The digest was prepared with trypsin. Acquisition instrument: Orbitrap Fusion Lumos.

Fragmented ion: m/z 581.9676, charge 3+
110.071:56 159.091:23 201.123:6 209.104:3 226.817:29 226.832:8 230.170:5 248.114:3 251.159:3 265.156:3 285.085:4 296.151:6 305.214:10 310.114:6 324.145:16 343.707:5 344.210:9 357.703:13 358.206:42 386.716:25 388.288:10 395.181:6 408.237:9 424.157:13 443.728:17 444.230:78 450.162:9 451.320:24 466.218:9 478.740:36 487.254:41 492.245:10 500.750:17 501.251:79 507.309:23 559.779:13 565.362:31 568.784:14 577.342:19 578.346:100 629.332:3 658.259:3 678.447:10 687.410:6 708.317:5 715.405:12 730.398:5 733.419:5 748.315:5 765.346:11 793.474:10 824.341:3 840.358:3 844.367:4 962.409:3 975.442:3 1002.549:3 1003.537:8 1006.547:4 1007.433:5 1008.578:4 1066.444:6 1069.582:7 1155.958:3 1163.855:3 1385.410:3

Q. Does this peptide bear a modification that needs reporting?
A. Yes, it is modified: a TMTpro tag on K12.

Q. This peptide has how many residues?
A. Length: 12 residues.

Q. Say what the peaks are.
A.
- 110.071: imm H
- 565.362: y2
- 451.320: y1
- 159.091: imm W
- 324.145: b2
- 765.346: b7
- 678.447: y3
- 305.214: intact tag
- 793.474: y4
- 466.218: b4
- 296.151: a2
- 1066.444: b9
- 395.181: b3
- 708.317: b6
- 748.315: b7-17

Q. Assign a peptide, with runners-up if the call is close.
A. HWAANQGWDLNK[TMTpro]
Match confidence: firm

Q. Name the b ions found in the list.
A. b2, b3, b4, b6, b7 and b9.

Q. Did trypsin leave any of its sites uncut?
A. Count: 0.

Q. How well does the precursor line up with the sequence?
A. That is an error of -0.2 ppm, since the calculated m/z is 581.9677.

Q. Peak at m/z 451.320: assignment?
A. The peak at m/z 451.320 belongs to y1, i.e. the last residue (K), charge 1+.